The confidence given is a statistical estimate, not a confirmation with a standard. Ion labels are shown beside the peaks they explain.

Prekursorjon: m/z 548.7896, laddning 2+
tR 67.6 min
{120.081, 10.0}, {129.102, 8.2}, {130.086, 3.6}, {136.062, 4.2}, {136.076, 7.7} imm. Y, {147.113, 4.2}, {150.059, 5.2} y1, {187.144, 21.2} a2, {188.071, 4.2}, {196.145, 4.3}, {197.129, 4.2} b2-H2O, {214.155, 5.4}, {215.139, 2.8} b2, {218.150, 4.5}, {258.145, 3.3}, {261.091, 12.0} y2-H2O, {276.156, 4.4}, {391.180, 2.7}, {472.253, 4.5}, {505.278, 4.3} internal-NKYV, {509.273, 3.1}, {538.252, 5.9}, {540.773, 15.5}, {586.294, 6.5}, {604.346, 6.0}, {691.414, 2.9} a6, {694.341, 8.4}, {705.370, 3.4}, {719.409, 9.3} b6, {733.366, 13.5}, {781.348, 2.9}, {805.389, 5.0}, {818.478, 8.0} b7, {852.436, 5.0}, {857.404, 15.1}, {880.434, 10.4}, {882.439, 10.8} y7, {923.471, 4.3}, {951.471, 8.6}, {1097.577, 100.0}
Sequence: TINKYVVEM
Match confidence: 99%
Elemental formula: C49H81N11O15S | Theoretical neutral mass: 1095.5634 Da | Intensity explained: 24% | From protein: Fibronectin type-III domain-containing protein 3A (FNDC3A, Q9Y2H6) | Location: 595-603
Another precursor seems to contribute: RSLDNFFAK [z=2] - y1 147.11, y2 218.15, b4 472.25, b5 586.29, b6 733.37, b7 880.43, b8 951.47

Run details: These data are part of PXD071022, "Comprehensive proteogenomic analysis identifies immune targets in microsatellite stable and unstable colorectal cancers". Species: Homo sapiens. Sample details: material: primary tumor tissue (colon); clinical group: gastrointestinal stromal tumor; extract: HLA class I peptides (W6/32 immunoprecipitation). The spectra come from peptides that were not subjected to protease digestion. These spectra were measured on Orbitrap Ascend.